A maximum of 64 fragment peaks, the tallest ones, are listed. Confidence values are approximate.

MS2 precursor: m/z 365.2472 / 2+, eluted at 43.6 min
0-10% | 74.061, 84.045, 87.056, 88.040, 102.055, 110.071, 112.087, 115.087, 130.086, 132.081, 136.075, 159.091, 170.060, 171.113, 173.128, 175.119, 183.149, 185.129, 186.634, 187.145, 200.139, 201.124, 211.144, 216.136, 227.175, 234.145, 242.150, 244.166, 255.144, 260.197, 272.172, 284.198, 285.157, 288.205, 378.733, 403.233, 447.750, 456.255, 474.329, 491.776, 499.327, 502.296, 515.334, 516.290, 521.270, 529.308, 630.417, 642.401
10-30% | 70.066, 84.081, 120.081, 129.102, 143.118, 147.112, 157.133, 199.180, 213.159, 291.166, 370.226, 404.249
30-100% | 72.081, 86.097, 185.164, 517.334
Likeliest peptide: VLLLGSK (secure)
Modifications: none | Theoretical neutral mass: 728.4796 Da | Precursor error: +0.3 ppm | Backbone bonds with an ion: 6 of 6 | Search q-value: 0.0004 | Precursor neutral mass: 728.480 Da | Stretches of unproven order: none
Fragment annotation: 72.081 imm V; 84.081 imm K-NH3; 86.097 imm L/I; 129.102 y1-H2O+; 130.086 y1-NH3+; 143.118 int LG-CO; 147.112 y1+; 171.113 int LG; 185.164 a2+; 199.180 int LL-CO; 213.159 b2+; 216.136 y2-H2O+; 227.175 int LL; 234.145 y2+; 284.198 int LLG; 291.166 y3+; 404.249 y4+; 499.327 y5-H2O+; 517.334 y5+; 630.417 y6+

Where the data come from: The sample was taken from Nasonia vitripennis. Enzymatic digestion was performed using trypsin. Spectra were acquired on Q Exactive HF.